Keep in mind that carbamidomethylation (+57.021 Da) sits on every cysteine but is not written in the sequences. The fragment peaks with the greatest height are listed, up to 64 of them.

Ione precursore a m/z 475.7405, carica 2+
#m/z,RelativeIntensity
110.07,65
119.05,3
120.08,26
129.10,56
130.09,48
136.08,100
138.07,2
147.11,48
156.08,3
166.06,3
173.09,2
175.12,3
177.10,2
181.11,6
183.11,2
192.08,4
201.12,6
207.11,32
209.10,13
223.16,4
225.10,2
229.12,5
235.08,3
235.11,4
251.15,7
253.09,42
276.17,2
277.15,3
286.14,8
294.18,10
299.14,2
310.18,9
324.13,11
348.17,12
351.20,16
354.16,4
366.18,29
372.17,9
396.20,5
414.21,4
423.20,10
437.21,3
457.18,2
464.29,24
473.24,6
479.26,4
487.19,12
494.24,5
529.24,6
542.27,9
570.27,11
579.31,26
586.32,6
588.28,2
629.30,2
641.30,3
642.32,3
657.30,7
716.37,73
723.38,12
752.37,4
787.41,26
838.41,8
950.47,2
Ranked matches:
1. YAHDIGFK - near certain, 99%
Formula: C45H63N11O12; Mass error: +0.7 ppm; Bonds covered: 7 of 7; Source protein: Small ribosomal subunit protein uS14 (RpS29, Q8WQI3); Location: 46-53; Species: Spodoptera frugiperda; Observed mass: 949.466 Da
Explained peaks:
110.07: immonium H
120.08: immonium F
129.10: y(1)-H2O
130.09: y(1)-NH3
136.08: immonium Y
147.11: y(1)
181.11: int(AH-CO)
201.12: int(DI-CO)
207.11: a(2)
209.10: int(AH)
225.10: int(HD-CO)
229.12: int(DI)
235.11: b(2)
253.09: int(HD)
276.17: y(2)-H2O
277.15: y(2)-NH3
286.14: int(DIG)
294.18: y(2)
324.13: int(AHD)
351.20: y(3)
354.16: b(3)-H2O
366.18: int(HDI)
372.17: b(3)
423.20: int(HDIG)
437.21: int(AHDI)
464.29: y(4)
487.19: b(4)
579.31: y(5)
629.30: a(6)
657.30: b(6)
716.37: y(6)
787.41: y(7)
950.47: prec

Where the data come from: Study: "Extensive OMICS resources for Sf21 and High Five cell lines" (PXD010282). Species in the dataset: Spodoptera frugiperda and Trichoplusia ni. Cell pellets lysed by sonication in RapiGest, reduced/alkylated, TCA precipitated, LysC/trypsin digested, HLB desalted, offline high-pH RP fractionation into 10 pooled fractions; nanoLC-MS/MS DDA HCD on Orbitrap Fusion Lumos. Experimental condition: strain: Sf21; material: cells; extract: tryptic peptides, high pH reversed-phase prefractionated; method: MaxQuant Andromeda peak list, HCD FTMS. Proteins were proteolysed with trypsin. Note that fragments of known charge are reported as if singly charged.